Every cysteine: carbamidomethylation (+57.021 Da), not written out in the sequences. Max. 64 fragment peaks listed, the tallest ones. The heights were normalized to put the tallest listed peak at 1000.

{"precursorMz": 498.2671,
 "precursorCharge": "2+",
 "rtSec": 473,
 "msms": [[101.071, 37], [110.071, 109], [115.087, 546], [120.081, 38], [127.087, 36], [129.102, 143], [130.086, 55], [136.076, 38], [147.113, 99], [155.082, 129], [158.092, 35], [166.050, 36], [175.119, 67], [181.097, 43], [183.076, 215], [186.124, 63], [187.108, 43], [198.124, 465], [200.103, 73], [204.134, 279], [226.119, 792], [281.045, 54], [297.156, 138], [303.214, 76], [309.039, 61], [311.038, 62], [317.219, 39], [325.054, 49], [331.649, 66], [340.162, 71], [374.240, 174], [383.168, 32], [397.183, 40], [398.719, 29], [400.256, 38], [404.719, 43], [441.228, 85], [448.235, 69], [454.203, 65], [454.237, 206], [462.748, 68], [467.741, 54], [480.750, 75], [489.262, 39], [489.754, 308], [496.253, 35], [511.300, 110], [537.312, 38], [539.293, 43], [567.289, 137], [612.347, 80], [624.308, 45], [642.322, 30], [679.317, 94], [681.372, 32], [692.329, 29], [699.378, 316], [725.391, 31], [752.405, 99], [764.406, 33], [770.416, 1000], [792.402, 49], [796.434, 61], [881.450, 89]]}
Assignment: unknown
Measured neutral mass: 994.520 Da

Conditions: Proteins were subjected to digestion with trypsin. MS instrument: Orbitrap Exploris 480 | fragmentation: HCD.